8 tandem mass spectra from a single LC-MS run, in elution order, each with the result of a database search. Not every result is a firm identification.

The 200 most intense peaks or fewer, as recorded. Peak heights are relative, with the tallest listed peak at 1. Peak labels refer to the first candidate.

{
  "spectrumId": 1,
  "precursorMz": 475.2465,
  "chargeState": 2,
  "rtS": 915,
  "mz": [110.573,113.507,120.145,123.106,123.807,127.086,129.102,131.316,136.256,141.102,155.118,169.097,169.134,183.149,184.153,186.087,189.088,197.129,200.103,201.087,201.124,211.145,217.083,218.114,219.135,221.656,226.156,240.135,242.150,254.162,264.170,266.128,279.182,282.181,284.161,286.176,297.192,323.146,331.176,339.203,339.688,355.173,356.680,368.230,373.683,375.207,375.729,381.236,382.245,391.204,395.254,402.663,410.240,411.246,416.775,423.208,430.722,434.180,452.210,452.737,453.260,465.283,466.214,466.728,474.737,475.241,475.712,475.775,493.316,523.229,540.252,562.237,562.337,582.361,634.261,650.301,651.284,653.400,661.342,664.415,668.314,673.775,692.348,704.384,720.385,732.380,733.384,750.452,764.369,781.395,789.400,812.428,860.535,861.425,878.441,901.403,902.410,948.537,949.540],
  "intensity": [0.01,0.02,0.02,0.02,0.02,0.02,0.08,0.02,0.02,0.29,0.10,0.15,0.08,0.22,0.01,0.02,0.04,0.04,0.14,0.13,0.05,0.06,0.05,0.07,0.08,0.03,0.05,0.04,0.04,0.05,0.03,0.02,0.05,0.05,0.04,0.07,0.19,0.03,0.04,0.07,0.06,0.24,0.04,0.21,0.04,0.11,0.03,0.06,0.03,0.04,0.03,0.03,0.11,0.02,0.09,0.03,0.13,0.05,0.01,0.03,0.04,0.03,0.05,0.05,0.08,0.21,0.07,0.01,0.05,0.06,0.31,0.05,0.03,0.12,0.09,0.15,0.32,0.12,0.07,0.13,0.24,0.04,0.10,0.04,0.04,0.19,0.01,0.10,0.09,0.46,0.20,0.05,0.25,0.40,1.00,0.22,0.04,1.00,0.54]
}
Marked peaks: 218.114: y2+; 355.173: y3+; 540.252: y5+; 668.314: y6+; 781.395: y7+; 391.204: y7++; 878.441: y8+; 169.097: b2+; 282.181: b3+; 410.240: b4+; 732.380: b7+; 430.722: b8++; 200.103: y2-H2O+; 201.087: y2-NH3+; 523.229: y5-NH3+; 651.284: y6-NH3+; 764.369: y7-NH3+; 861.425: y8-NH3+; 264.170: b3-H2O+; 141.102: a2+; 382.245: a4+; 704.384: a7+; 466.728: prec-NH3++; 183.149: int PL-CO; 186.087: int QG; 211.145: int PL; 242.150: int LQ; 323.146: int GQH; 339.203: int PLQ; 661.342: int PLQGQH; 184.153: int PL-CO isotope; 411.246: b4+ isotope; 733.384: b7+ isotope
Peptide call: APLQGQHQA [99%]
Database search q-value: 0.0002
Residues whose order the peaks leave open: G5-Q6

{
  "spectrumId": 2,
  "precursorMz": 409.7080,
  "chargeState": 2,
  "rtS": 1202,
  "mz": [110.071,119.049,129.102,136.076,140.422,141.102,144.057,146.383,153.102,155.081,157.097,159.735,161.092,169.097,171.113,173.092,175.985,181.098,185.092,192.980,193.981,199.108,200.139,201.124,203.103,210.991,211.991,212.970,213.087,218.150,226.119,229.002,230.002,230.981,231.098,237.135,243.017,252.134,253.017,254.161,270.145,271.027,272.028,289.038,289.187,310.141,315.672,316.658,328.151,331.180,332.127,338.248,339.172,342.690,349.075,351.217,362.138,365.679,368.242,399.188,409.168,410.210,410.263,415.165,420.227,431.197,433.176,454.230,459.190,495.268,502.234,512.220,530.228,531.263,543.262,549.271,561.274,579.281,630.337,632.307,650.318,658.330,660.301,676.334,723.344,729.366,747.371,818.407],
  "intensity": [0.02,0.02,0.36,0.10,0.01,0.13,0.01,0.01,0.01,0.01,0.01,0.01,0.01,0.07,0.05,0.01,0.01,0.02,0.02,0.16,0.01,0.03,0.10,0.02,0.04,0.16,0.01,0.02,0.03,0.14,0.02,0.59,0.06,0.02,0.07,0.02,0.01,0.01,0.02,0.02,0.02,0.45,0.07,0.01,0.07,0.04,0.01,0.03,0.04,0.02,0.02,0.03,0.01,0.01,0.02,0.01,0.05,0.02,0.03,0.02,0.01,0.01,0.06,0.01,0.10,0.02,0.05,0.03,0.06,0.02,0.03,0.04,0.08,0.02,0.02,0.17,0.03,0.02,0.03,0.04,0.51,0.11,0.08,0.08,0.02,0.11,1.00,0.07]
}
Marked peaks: 218.150: y2+; 289.187: y3+; 420.227: y4+; 549.271: y5+; 650.318: y6+; 747.371: y7+; 169.097: b2+; 270.145: b3+; 399.188: b4+; 530.228: b5+; 729.366: b7+; 200.139: y2-H2O+; 201.124: y2-NH3+; 531.263: y5-H2O+; 632.307: y6-H2O+; 316.658: y6-H2O++; 365.679: y7-NH3++; 252.134: b3-H2O+; 512.220: b5-H2O+; 141.102: a2+; 502.234: a5+; 818.407: prec+; 171.113: int PT-CO; 181.098: int PT-H2O; 199.108: int PT; 203.103: int TE-CO; 213.087: int TE-H2O; 231.098: int TE; 310.141: int PTE-H2O; 328.151: int PTE; 331.180: int MAK; 332.127: int EMA; 362.138: int TEM; 433.176: int TEMA; 459.190: int PTEM
Peptide call: APTEMAKA [99%]
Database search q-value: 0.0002
Residues whose order the peaks leave open: none

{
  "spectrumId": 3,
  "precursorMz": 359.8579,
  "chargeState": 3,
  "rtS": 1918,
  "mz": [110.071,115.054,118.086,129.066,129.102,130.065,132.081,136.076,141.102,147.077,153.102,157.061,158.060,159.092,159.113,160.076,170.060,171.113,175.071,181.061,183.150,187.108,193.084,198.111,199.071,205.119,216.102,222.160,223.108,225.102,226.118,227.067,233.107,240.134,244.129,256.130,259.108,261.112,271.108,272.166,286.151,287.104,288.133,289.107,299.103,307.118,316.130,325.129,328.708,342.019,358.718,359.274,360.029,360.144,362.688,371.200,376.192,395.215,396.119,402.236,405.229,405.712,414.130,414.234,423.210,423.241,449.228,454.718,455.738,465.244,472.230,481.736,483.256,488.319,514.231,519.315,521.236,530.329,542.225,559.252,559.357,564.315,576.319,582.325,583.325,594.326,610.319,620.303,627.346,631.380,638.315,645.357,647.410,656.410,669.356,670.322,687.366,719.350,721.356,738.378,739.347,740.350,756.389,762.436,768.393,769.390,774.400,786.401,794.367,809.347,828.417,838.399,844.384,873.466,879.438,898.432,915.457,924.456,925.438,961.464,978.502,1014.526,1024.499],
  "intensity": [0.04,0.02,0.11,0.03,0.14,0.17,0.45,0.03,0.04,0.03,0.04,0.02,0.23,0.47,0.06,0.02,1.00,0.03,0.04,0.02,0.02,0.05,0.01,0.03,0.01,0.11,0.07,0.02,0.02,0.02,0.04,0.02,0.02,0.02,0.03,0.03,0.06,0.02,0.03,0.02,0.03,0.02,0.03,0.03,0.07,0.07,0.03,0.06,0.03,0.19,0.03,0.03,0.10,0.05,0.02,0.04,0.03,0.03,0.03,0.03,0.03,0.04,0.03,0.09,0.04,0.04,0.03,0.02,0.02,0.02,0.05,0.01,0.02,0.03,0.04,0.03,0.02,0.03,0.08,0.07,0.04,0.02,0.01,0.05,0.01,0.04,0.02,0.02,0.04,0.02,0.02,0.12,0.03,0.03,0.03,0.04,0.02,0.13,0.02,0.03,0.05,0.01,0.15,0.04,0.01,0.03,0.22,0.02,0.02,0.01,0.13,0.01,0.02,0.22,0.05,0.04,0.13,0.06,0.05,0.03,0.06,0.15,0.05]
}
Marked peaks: 118.086: y1+; 205.119: y2+; 519.315: y5+; 647.410: y6+; 762.436: y7+; 316.130: b2+; 559.252: b4+; 187.108: y2-H2O+; 873.466: y8-H2O+; 542.225: b4-NH3+; 670.322: b5-NH3+; 769.390: b6-NH3+; 472.230: b8-NH3++; 288.133: a2+; 159.092: imm. W
Peptide call: WEDKKVSSV [99%]
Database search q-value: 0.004
Residues whose order the peaks leave open: W1-E2, K5-S7

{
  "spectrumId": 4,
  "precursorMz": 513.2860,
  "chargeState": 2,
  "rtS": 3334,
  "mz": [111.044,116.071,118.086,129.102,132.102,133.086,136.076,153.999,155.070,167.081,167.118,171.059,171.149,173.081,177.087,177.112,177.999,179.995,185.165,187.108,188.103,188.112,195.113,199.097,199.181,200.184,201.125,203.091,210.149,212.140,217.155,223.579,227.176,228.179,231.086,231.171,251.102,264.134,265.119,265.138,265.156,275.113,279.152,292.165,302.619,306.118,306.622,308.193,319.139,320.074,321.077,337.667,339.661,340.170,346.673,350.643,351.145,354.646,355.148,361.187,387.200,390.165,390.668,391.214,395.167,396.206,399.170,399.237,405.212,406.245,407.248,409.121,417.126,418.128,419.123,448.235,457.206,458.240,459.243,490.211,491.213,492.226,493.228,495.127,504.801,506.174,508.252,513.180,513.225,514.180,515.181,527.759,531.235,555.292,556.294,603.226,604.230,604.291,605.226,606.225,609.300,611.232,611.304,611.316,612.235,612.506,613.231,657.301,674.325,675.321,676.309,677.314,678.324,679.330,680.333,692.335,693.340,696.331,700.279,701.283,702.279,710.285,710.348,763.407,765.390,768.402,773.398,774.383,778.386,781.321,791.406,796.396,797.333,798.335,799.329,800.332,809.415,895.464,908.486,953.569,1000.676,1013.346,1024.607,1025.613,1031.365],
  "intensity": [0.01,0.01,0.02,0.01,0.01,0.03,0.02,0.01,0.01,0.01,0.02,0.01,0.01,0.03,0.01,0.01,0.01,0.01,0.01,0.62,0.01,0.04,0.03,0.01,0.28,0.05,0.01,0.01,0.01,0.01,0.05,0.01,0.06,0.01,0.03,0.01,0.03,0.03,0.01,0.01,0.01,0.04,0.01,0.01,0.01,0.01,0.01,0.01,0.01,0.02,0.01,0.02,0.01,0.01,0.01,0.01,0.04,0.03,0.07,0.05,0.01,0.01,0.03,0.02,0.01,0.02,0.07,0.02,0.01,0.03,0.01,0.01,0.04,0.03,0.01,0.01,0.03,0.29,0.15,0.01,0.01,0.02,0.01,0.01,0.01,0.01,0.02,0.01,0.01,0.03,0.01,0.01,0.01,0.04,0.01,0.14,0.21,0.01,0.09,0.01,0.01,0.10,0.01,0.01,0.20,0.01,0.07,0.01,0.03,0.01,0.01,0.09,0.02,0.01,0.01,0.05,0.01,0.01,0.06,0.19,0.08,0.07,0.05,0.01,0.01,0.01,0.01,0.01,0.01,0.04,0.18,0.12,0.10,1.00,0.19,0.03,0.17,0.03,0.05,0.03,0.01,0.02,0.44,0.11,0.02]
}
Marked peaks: 118.086: y1+; 217.155: y2+; 395.167: b3+; 508.252: b4+; 609.300: b5+; 710.348: b6+; 809.415: b7+; 405.212: b7++; 908.486: b8+; 692.335: b6-H2O+; 346.673: b6-H2O++; 791.406: b7-H2O+; 396.206: b7-H2O++; 693.340: b6-H2O+ isotope
Peptide call: QEHITTVVV [90%]
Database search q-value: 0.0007
Residues whose order the peaks leave open: Q1-H3

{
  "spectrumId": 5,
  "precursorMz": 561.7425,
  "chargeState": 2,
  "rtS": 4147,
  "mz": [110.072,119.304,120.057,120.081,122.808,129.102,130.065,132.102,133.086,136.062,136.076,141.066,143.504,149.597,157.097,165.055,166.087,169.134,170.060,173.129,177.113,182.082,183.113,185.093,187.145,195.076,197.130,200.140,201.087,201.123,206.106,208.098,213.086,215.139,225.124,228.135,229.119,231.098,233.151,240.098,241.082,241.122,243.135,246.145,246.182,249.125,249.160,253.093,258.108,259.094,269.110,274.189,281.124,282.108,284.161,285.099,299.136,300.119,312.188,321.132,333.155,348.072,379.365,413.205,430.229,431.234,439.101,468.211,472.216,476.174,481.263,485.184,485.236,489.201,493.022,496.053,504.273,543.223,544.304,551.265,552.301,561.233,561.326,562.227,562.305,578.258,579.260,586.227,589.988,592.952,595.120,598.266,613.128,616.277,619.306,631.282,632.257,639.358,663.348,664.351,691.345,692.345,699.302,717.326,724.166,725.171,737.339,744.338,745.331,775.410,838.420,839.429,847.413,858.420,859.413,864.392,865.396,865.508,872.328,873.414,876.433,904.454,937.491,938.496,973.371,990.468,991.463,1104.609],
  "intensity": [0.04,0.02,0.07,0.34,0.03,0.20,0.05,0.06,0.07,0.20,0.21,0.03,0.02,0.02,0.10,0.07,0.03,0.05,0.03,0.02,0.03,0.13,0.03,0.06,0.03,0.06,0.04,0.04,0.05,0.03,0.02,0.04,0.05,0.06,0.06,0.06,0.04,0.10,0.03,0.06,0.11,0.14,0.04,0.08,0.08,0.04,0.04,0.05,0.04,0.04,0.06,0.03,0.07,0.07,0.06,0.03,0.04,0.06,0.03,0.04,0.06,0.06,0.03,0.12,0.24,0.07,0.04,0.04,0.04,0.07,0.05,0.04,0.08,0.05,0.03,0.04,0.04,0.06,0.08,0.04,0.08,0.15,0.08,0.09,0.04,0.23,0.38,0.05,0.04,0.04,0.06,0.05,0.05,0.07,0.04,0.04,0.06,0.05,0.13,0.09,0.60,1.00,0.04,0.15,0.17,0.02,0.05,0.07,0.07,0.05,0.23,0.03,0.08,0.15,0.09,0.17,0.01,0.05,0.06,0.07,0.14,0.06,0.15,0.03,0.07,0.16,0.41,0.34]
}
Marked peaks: 132.102: y1+; 233.151: y2+; 485.236: y4+; 616.277: y5+; 717.326: y6+; 864.392: y7+; 259.094: b2+; 215.139: y2-H2O+; 598.266: y5-H2O+; 241.082: b2-H2O+; 489.201: b4-H2O+; 872.328: b7-H2O+; 973.371: b8-H2O+; 231.098: a2+; 110.072: imm. H; 120.081: imm. F; 865.396: y7+ isotope
Peptide call: EEFTMHDTI [90%]
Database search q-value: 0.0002
Residues whose order the peaks leave open: H6-D7

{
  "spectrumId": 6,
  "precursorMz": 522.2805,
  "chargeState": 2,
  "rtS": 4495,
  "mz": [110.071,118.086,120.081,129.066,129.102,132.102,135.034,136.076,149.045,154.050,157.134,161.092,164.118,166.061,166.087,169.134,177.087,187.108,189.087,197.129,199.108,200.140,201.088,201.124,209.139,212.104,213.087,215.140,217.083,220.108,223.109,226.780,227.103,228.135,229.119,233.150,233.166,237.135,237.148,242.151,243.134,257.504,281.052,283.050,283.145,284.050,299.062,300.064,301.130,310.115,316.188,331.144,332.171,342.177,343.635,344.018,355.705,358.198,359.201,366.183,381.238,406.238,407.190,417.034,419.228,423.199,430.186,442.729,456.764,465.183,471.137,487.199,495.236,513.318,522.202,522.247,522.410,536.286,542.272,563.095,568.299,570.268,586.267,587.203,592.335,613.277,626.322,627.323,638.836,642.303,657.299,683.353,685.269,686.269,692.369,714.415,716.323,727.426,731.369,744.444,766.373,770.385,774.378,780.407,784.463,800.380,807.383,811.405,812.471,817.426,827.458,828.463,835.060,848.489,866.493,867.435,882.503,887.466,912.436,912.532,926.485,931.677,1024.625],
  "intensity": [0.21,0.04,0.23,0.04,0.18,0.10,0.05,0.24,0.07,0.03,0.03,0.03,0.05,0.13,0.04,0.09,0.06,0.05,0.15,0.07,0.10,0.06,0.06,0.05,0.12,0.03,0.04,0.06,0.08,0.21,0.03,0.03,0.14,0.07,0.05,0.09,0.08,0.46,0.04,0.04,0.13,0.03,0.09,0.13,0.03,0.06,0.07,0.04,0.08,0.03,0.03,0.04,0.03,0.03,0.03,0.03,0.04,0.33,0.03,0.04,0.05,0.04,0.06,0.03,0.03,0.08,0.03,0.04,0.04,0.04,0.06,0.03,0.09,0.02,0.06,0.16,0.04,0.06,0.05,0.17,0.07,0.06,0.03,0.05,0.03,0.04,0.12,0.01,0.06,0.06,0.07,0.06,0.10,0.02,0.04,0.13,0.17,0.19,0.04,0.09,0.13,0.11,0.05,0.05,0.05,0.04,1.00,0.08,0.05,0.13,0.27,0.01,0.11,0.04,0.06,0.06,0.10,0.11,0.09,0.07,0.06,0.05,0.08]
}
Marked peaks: 132.102: y1+; 233.150: y2+; 229.119: b2+; 366.183: b3+; 423.199: b4+; 212.104: b4++; 570.268: b5+; 683.353: b6+; 342.177: b6++; 811.405: b7+; 215.140: y2-H2O+; 926.485: y8-H2O+; 201.124: a2+; 542.272: a5+; 110.071: imm. H; 120.081: imm. F
Peptide call: VEHGFIQTL [90%]
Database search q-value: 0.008
Residues whose order the peaks leave open: V1-E2

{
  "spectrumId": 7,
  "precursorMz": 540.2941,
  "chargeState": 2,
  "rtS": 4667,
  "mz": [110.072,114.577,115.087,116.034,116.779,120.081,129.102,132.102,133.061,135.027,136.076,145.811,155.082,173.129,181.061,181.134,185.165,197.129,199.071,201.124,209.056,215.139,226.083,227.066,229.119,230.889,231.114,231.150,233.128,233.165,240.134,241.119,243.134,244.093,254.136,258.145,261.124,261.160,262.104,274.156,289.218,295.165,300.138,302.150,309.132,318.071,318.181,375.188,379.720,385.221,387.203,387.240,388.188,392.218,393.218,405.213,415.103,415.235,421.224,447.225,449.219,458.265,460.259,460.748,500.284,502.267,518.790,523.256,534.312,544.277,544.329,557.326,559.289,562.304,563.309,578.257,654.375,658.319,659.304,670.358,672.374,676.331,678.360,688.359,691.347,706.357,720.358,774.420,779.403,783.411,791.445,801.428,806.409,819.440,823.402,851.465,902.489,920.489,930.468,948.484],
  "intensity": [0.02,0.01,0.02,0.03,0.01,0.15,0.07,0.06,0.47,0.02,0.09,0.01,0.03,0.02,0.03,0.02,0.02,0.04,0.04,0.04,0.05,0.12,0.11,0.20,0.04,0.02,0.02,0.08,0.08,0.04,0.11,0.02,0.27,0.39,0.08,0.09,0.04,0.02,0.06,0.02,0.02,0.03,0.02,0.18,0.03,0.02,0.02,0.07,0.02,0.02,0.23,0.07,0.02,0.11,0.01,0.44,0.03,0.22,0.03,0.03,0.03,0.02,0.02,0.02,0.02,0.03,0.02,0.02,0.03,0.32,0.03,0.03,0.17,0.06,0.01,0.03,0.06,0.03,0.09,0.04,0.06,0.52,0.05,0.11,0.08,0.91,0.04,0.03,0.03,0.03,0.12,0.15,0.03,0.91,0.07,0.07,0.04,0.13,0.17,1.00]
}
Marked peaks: 132.102: y1+; 295.165: y2+; 392.218: y3+; 523.256: y4+; 851.465: y7+; 229.119: b2+; 458.265: b4+; 557.326: b5+; 688.359: b6+; 948.484: b8+; 670.358: b6-H2O+; 930.468: b8-H2O+; 201.124: a2+; 920.489: a8+; 136.076: imm. Y; 393.218: y3+ isotope
Peptide call: VEKTVMPYI [95%]
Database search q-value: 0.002
Residues whose order the peaks leave open: V1-E2, K3-T4
Apparently also in the isolation window: KEFPGFLEN/2 at m/z 540.77, with 133.061: y1+; 258.145: b2+; 262.104: y2+; 375.188: y3+; 405.213: b3+; 502.267: b4+; 559.289: b5+; 676.331: y6+; 706.357: b6+; 819.440: b7+; 823.402: y7+

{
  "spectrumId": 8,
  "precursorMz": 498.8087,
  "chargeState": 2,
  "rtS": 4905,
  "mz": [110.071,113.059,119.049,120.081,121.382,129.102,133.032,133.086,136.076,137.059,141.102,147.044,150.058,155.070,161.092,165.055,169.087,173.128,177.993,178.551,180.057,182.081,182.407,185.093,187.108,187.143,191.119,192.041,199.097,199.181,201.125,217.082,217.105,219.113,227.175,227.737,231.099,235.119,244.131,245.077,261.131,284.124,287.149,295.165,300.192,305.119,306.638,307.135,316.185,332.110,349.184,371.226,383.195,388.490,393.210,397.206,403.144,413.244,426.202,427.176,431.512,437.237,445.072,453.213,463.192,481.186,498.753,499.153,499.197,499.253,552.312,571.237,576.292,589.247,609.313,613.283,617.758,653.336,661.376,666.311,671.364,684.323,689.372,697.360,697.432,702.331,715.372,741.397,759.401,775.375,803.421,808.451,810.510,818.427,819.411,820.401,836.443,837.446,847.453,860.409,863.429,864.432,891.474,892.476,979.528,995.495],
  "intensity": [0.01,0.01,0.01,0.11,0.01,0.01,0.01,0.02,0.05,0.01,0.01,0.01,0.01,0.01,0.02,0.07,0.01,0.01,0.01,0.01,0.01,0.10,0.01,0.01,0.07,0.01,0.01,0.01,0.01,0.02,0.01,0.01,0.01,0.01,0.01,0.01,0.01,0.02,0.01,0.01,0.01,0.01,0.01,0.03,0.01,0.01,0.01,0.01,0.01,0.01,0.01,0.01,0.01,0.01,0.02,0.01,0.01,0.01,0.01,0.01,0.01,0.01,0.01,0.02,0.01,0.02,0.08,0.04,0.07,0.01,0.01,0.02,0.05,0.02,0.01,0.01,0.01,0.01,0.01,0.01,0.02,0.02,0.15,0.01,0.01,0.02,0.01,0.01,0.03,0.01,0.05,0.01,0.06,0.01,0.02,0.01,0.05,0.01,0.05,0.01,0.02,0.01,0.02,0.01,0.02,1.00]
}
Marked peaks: 187.108: y2+; 201.125: b2+; 300.192: b3+; 371.226: b4+; 697.432: b8+; 810.510: b9+; 173.128: a2+
Peptide call: LSVAALAALPA [45%]

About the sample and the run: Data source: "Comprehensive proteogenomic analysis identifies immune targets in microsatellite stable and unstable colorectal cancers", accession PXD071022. Origin (species): Homo sapiens. Recorded for this sample: material: primary tumor tissue (large intestine); clinical group: mucinous adenocarcinoma; extract: HLA class I peptides (W6/32 immunoprecipitation). Which protease was used? None; the peptides were measured undigested. Instrument = Orbitrap Ascend.